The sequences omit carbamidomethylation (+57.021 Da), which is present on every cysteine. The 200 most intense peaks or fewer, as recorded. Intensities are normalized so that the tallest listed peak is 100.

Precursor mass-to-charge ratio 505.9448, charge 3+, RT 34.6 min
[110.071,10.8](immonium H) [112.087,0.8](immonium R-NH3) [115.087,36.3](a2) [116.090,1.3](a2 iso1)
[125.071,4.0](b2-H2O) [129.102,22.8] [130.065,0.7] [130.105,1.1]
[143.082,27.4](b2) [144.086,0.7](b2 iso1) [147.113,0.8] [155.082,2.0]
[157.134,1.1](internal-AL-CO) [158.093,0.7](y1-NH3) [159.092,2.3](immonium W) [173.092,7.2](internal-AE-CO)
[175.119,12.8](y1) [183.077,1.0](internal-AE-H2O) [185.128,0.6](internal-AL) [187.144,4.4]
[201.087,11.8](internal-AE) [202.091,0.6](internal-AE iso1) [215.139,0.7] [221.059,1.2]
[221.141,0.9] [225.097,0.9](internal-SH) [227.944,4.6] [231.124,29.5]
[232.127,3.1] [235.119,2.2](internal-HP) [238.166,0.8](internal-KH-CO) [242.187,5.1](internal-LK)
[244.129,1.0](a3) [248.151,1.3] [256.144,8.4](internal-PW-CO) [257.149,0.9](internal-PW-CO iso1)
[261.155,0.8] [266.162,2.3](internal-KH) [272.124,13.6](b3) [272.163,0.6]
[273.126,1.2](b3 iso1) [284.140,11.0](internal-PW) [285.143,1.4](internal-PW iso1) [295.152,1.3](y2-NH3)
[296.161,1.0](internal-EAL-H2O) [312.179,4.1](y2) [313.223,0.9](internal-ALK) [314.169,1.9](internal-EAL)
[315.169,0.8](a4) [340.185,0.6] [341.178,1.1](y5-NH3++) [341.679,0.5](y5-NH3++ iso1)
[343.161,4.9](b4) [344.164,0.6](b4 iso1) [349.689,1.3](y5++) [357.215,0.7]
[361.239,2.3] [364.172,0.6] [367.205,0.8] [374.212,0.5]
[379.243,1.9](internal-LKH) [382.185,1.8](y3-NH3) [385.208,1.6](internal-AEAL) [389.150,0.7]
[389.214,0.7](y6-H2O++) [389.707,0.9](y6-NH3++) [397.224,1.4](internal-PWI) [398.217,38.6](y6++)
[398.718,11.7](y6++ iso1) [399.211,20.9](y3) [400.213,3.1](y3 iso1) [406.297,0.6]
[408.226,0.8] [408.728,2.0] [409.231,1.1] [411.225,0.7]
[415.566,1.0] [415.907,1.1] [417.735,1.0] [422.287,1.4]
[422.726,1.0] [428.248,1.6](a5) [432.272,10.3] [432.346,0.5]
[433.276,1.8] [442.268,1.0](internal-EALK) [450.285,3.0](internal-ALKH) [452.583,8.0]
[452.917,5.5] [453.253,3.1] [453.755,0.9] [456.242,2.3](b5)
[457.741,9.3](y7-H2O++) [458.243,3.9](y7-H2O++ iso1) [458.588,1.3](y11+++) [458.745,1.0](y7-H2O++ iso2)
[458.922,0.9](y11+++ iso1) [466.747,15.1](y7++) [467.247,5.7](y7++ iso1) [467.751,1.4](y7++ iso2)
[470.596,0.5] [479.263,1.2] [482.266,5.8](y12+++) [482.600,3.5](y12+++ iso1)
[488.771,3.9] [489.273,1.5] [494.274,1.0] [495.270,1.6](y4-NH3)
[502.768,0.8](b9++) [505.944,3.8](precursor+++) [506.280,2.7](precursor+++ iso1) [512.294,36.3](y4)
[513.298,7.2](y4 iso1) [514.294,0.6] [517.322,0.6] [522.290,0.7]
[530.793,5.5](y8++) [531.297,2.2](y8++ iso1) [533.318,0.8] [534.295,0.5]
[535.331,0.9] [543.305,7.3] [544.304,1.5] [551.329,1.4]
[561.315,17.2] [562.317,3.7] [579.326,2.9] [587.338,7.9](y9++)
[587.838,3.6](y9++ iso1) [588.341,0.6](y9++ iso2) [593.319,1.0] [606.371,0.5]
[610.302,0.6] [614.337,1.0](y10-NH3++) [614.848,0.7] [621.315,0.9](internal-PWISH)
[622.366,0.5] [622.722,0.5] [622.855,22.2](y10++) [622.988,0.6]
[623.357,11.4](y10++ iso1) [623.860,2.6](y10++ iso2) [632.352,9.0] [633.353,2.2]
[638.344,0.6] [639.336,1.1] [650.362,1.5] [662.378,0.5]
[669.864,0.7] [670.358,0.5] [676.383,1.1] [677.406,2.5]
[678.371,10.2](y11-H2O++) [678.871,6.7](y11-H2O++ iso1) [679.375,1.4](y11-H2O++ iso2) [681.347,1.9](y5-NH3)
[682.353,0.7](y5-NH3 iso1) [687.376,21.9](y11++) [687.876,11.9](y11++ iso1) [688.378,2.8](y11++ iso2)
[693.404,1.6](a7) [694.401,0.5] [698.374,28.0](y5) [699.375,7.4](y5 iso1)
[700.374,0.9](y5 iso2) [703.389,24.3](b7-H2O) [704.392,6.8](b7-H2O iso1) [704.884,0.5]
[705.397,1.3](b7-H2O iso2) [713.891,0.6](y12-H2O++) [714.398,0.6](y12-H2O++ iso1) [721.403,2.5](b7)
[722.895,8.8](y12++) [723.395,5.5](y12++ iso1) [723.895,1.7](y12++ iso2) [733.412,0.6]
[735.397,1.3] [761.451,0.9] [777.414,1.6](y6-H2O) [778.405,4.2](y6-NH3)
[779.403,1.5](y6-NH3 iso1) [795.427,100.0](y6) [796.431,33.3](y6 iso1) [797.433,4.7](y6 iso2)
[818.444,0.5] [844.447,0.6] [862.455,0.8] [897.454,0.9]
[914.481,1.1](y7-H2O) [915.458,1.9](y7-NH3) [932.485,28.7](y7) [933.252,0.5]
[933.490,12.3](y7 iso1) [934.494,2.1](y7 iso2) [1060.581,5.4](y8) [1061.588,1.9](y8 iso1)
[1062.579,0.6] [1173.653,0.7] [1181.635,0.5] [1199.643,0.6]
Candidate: AAEALKHPWISHR (99%)
Modifications: none
Molecular formula: C69H106N22O17
Explained intensity: 80%
Bonds covered: 12 of 12
Peptide ends: one end was not made by the enzyme
Residues whose order the peaks leave open: none

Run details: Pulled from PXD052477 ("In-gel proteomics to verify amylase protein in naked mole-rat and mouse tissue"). Species listed for the study: Mus musculus and Heterocephalus glaber. Peptides were produced with trypsin as the protease. Precursors were fragmented using HCD; instrument: Orbitrap Exploris 480.